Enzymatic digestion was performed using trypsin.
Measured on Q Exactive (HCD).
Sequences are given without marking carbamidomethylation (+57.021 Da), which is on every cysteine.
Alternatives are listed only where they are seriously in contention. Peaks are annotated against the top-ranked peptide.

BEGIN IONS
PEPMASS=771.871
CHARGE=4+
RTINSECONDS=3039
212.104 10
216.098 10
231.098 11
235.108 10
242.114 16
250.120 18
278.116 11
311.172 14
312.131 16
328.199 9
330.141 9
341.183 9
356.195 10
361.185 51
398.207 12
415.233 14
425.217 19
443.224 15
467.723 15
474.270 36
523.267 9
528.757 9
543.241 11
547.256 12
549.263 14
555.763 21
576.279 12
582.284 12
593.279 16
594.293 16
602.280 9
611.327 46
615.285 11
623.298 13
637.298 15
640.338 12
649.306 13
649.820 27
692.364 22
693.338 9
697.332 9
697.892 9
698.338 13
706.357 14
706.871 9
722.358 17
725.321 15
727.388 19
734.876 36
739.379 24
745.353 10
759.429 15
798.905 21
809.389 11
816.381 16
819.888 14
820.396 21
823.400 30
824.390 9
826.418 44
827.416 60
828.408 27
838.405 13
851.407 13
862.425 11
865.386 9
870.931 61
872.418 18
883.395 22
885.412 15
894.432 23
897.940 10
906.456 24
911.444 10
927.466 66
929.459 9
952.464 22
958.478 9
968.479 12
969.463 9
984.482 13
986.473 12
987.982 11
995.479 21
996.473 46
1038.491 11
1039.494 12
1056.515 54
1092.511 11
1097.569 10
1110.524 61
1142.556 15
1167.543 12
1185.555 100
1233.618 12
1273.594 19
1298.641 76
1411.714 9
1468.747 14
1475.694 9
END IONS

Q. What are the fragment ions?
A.
361.19 → y3 +GER
474.27 → y4 +L
611.33 → y5 +H
739.38 → y6 +Q
826.42 → y7 +S
927.47 → y8 +T
1056.52 → y9 +E
528.76 → y9^2
1185.56 → y10 +E
593.28 → y10^2
1298.64 → y11 +L
649.82 → y11^2
1411.71 → y12 +L
706.36 → y12^2
1468.75 → y13 +G
734.88 → y13^2
798.91 → y15^2 +GA
827.42 → y16^2 +G
870.93 → y17^2 +S
906.46 → y18^2 +A
987.98 → y19^2 +Y
725.32 → b7
883.40 → b9 +TG
996.47 → b10 +I
1110.52 → b11 +N
555.76 → b11^2
1273.59 → b12 +Y
637.30 → b12^2
594.29 → y5-NH3
722.36 → y6-NH3
809.39 → y7-NH3
1038.49 → y9-H2O
1039.49 → y9-NH3
1167.54 → y10-H2O
862.43 → y17-NH3^2
897.94 → y18-NH3^2
242.11 → b3-H2O
865.39 → b9-H2O
1092.51 → b11-H2O
547.26 → b11-NH3^2
885.41 → b19-NH3^2
697.33 → a7
968.48 → a10
216.10 → internal SQ
231.10 → internal TE
235.11 → internal YA
250.12 → internal NY-CO
278.12 → internal NY

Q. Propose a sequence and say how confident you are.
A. ASTEQAHTGINYASGGAGLLEETSQHLGER [0.99]